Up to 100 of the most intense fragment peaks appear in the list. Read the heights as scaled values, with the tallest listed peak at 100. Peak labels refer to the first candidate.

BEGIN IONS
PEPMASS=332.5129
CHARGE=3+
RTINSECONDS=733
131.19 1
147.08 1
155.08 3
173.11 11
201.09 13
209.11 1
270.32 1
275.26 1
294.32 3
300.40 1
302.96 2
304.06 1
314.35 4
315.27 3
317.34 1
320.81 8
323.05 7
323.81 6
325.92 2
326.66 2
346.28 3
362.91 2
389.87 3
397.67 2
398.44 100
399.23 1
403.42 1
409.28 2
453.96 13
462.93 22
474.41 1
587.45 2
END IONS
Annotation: 173.11 is a2; 201.09 is b2; 294.32 is y6²⁺; 346.28 is y4; 362.91 is y7²⁺; 398.44 is y8²⁺; 453.96 is y9-H2O²⁺; 462.93 is y9²⁺; 587.45 is y6
Plausible peptides:
  AEAHIQAGAK (very high, 99%)
Theoretical neutral mass: 994.5196 Da
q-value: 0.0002

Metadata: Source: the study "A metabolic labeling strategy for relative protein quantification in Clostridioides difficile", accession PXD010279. The sample under study is from Clostridioides difficile 630. Conditions of this sample: strain: 630Δerm; material: cells; extract: cytosolic protein fraction; medium: brain heart infusion (BHI) complex medium; time: late exponential phase; internal standard: 15N-labelled cells grown on 15N-CDCM. The digesting enzyme was trypsin. Instrument used: LTQ Orbitrap Velos. Fragmentation used: CID. Fragment m/z values are accurate only to about 0.5.